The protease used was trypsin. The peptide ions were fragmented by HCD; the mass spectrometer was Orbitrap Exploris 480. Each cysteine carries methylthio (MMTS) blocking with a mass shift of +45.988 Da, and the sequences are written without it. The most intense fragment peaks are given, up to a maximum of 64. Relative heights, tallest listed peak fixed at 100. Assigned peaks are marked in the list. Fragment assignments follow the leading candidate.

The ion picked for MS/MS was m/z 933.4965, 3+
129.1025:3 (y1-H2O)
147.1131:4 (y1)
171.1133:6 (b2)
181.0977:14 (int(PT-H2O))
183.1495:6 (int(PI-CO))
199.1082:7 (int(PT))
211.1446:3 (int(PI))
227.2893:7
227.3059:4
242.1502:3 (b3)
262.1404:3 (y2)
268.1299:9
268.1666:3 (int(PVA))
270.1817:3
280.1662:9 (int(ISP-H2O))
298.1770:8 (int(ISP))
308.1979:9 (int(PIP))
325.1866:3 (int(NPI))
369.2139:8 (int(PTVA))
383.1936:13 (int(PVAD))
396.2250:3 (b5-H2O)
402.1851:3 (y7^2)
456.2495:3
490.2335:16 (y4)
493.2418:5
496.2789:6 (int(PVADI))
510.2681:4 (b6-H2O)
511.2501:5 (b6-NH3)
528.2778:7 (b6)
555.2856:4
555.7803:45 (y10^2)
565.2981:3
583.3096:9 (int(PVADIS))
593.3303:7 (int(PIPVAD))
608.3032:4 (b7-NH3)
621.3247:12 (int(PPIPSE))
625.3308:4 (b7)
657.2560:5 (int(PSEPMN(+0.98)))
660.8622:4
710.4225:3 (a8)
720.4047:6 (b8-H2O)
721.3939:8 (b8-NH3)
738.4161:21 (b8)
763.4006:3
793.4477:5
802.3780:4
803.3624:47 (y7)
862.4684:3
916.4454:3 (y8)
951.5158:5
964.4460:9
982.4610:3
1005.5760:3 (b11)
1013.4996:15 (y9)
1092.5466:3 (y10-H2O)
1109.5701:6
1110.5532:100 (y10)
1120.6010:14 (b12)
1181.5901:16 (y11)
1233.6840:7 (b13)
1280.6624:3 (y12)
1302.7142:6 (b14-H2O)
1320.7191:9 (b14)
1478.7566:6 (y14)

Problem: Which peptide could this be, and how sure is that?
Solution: IGAATNPIPVADISPTVAPPIPSEPMN(+0.98)K (0.98)